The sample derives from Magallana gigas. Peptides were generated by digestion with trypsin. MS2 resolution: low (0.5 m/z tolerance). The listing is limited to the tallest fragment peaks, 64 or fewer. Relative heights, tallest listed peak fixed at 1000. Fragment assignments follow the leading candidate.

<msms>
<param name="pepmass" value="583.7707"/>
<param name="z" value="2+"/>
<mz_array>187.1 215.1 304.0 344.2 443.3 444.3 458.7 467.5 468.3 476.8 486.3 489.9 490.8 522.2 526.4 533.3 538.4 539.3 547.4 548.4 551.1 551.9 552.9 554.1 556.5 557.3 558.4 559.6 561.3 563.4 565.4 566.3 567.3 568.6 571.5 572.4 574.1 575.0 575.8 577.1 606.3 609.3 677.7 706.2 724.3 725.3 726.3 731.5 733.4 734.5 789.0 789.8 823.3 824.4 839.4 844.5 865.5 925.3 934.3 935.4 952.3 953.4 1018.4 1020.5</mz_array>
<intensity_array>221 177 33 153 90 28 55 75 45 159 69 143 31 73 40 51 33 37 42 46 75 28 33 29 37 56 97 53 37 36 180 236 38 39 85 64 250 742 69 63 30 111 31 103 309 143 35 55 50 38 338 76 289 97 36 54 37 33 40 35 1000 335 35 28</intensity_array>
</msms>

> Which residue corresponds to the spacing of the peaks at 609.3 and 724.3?
A difference of 115.0 is observed; it matches aspartate (D), residue mass 115.0.

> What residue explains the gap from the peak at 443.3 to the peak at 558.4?
Taking the difference yields 115.1, in agreement with aspartate (D), residue mass 115.0.

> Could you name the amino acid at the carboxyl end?
K = lysine.

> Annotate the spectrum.
187.1 = a2; 215.1 = b2; 344.2 = b3; 443.3 = b4; 444.3 = b4 isotope; 476.8 = y8++; 522.2 = y4; 533.3 = y9++; 558.4 = b5; 575.0 = prec-H2O++; 609.3 = y5; 724.3 = y6; 725.3 = y6 isotope; 823.3 = y7; 824.4 = y7 isotope; 934.3 = y8-H2O; 952.3 = y8; 953.4 = y8 isotope; 1020.5 = b9

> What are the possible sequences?
TIEVDSNTC[+57.0215]K 99%

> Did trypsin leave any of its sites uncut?
The peptide contains none.